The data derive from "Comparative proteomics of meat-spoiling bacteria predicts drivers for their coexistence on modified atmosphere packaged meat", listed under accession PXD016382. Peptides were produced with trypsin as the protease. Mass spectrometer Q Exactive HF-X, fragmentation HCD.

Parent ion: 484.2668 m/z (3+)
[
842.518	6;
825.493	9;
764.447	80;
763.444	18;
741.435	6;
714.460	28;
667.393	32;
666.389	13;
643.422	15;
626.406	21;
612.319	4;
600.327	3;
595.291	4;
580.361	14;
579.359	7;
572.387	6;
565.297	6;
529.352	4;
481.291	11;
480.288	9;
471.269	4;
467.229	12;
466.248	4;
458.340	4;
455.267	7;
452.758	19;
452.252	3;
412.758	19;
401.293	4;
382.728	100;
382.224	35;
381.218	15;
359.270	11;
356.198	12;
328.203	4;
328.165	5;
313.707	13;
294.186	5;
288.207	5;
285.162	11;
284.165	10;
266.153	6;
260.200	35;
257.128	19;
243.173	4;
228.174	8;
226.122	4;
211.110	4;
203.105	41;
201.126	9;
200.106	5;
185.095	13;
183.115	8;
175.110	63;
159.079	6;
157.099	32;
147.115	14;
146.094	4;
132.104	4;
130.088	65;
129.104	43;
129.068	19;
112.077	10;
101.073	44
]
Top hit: HNAEILAEANQLK, probability 0.45
Precursor neutral mass: 1449.779 Da
Identified fragments: y1 at 147.115 | y2 at 260.200 | y11 2+ at 600.327 | y1-NH3 at 130.088 | y2-NH3 at 243.173